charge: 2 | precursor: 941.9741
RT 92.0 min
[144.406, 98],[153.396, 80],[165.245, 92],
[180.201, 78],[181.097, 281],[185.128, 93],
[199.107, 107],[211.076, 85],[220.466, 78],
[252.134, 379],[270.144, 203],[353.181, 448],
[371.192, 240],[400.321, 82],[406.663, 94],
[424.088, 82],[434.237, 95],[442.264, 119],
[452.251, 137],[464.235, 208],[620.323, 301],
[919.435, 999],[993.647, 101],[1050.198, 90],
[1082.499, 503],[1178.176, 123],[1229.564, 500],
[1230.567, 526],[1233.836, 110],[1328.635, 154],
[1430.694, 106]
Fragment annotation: y9 919.435 | y11 iso1 1230.567 | y10 1082.499 | y11 1229.564 | int. PTA-H2O 252.134 | y6 620.323 | int. PT-H2O 181.097 | int. PTAT 371.192 | y4 464.235 | int. PTA 270.144 | y12 1328.635 | int. PT 199.107 | b2 185.128
Hits:
1. AIPTATVFYPSDGVSTEK	0.90
Formula: C85H131N19O29
Theoretical neutral mass: 1881.9360 Da
Precursor mass error: -1.3 ppm
Explained intensity: 68%
Bond coverage: 7 of 17
From protein: Transketolase (TKT, A0A671VZ43)
Precursor neutral mass: 1881.934 Da

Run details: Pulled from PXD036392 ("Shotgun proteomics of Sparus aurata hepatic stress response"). The sample analysed here came from Sparus aurata. Label-free shotgun proteomics of gilthead seabream liver to characterise the hepatic stress response. Three separate trials (overcrowding, repeated net handling with air exposure, and hypoxia) each compared a control group with a challenged group in triplicate tanks, with two fish sampled per tank. Sample details: material: liver; trial: overcrowding; time: 54 days. Digest: trypsin. Recorded on Q Exactive.